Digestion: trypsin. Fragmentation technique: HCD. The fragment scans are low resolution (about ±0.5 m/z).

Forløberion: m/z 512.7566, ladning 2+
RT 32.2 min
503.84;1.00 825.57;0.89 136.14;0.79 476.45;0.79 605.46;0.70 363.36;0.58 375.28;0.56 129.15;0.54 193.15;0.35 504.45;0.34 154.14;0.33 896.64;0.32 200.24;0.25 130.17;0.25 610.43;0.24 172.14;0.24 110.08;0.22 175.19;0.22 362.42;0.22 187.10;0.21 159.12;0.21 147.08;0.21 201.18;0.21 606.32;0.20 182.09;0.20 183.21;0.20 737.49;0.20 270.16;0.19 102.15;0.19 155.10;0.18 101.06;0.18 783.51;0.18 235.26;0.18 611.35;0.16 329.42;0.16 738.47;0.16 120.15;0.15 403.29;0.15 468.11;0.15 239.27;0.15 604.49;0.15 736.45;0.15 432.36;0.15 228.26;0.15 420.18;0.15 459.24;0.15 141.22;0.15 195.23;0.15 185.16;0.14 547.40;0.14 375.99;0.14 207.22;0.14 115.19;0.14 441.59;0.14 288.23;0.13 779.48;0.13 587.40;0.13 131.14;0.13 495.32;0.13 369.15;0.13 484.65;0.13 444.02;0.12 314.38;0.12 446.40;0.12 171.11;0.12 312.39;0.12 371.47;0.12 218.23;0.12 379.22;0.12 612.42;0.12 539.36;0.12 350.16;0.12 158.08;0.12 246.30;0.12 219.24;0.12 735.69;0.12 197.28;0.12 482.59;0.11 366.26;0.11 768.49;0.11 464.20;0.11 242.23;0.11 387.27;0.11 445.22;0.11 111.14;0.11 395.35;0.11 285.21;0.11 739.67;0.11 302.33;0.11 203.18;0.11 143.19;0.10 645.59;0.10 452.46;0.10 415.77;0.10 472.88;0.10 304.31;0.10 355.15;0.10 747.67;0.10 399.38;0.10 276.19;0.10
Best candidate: QAGYEISTR (very strong)
Modifications: none | Theoretical neutral mass: 1023.4985 Da | Precursor mass error: +0.1 ppm | Matched intensity: 31% | Bonds covered: 7 of 8 | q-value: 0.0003 | From protein: Outer membrane protein (DR_0379, Q9RXD5) | Precursor neutral mass: 1023.499 Da
Ions assigned:
175.19	y1 +R
363.36	y3 +ST
476.45	y4 +I
605.46	y5 +E
768.49	y6 +Y
825.57	y7 +G
896.64	y8 +A
200.24	b2 +QA
239.27	b3-H2O
403.29	b4-NH3
503.84	precursor-H2O²⁺
136.14	imm Y
606.32	y5 iso1